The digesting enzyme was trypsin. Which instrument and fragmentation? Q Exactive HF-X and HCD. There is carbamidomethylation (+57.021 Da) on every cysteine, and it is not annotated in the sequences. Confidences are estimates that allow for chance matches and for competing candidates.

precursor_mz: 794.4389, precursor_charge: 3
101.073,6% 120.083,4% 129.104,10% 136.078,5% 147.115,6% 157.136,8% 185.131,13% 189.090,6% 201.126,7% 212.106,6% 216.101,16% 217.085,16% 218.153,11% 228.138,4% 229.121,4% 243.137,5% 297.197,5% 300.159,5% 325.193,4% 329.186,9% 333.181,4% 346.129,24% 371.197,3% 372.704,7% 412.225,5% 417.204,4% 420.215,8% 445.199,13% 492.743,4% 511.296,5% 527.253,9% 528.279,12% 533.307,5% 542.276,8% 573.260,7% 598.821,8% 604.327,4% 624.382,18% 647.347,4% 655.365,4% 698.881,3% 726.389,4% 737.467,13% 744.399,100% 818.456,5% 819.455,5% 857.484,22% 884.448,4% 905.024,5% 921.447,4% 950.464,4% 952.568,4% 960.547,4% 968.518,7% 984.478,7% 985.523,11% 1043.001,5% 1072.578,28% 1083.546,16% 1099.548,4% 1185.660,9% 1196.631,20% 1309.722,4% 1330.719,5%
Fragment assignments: 744.40 is y7 | 1072.58 is y10 | 346.13 is b3 | 857.48 is y8 | 1196.63 is b11 | 624.38 is int(PAKDVL) | 216.10 is int(SQ) | 1083.55 is b10 | 217.09 is b2 | 445.20 is b4 | 528.28 is y10-NH3++ | 218.15 is y2 | 129.10 is y1-H2O | 527.25 is int(PNLSD) | 1185.66 is y11 | 329.19 is int(ISQ) | 598.82 is b11++ | 420.22 is y4 | 542.28 is b10++ | 984.48 is b9 | 573.26 is b5 | 372.70 is y7++ | 968.52 is y9-NH3 | 201.13 is y2-NH3 | 189.09 is a2 | 101.07 is Imm-Q | 147.12 is y1 | 212.11 is int(PN) | 297.20 is int(PAK) | 511.30 is int(PAKDV) | 412.23 is int(PAKD) | 819.46 is b15++ | 905.02 is y17++ | 647.35 is y6 | 229.12 is int(EV) | 333.18 is y3 | 492.74 is b9++ | 655.37 is b12++ | 325.19 is int(VQP) | 417.20 is a4 | 960.55 is y18-NH3++ | 228.14 is int(VQ) | 726.39 is y7-H2O | 1309.72 is b12 | 698.88 is b13++
Suggested sequence: SEEVQPAKDVLISQLPNLSDAK (confidence 99%)
Calculated mass: 2380.2486 Da; Mass error: +19.4 ppm; Intensity explained: 82%; Protein's organism: Brochothrix thermosphacta; Measured neutral mass: 2380.295 Da; Residues whose order the peaks leave open: S1-E2, P6-D9, N17-L18